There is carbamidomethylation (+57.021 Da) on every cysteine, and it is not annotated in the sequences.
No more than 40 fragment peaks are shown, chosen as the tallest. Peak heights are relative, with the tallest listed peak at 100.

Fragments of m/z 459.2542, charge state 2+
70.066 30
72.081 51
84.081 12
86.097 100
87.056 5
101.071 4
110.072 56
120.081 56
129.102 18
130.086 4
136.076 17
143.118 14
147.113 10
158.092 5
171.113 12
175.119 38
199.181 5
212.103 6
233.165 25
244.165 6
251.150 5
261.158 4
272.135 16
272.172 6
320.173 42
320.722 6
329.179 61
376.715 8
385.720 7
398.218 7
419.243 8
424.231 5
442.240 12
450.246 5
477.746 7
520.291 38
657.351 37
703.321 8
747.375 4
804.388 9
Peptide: FLHTMIR
Chance of being right: 98%
Molecular formula: C42H68N12O9S; Calculated mass: 916.4953 Da; Error: -1.6 ppm; Bond coverage: 5 of 6; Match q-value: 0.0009; Stretches of unproven order: M5-I6
Marked peaks:
ion	m/z
imm L/I	86.10
y5 2+	329.18
imm F	120.08
imm H	110.07
y5-H2O 2+	320.17
y1	175.12
y4	520.29
y5	657.35
a2	233.17
y6-H2O 2+	376.72
y3	419.24
b3	398.22
y6 2+	385.72
internal LH	251.15
y1-NH3	158.09
precursor-H2O 2+	450.25
b2	261.16

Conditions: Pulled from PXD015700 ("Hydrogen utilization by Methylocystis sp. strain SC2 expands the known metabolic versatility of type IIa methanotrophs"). The sample derives from Methylocystis hydrogenophila. Sample conditions: strain: SC2; material: cells. The protease here was trypsin. Acquisition was done on Q Exactive.